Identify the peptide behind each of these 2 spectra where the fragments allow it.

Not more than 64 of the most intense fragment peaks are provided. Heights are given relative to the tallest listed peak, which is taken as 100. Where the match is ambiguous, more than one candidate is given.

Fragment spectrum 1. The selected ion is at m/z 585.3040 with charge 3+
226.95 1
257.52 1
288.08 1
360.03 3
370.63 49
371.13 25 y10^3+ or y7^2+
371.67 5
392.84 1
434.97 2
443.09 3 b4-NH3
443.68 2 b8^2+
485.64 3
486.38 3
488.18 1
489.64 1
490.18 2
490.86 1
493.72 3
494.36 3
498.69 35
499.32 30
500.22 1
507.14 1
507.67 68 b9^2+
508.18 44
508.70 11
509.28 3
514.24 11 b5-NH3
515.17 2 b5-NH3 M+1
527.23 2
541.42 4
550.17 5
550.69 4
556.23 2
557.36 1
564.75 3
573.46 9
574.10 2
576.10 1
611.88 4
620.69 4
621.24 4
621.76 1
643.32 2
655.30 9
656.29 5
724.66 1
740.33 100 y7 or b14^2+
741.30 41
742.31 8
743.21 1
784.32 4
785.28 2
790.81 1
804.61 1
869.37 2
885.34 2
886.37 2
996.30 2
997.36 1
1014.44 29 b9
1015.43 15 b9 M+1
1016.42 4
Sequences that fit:
1) DDTKAILEQISAHGQK [strong, 90%]
Theoretical neutral mass: 1752.9006 Da; Error: -6.0 ppm; Intensity explained: 43%; From protein: Protein FAM83H (FAM83H, Q6ZRV2); Position in protein: 1038-1053

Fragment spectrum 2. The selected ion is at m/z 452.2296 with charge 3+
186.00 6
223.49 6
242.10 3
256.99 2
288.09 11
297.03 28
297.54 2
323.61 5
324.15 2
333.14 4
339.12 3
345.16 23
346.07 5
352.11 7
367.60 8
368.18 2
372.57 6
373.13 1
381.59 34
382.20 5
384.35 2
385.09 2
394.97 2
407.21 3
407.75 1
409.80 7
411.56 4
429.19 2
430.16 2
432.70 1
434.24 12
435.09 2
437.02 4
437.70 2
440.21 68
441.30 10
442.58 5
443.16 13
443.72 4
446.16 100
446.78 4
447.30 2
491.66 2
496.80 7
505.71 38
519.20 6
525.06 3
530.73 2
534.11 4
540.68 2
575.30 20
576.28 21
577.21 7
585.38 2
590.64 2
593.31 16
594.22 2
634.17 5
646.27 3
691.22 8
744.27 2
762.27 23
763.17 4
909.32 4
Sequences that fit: none found

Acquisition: Sample from Homo sapiens. Digestion: trypsin. MS instrument: LTQ Orbitrap Velos. The fragment scans are low resolution (about ±0.5 m/z).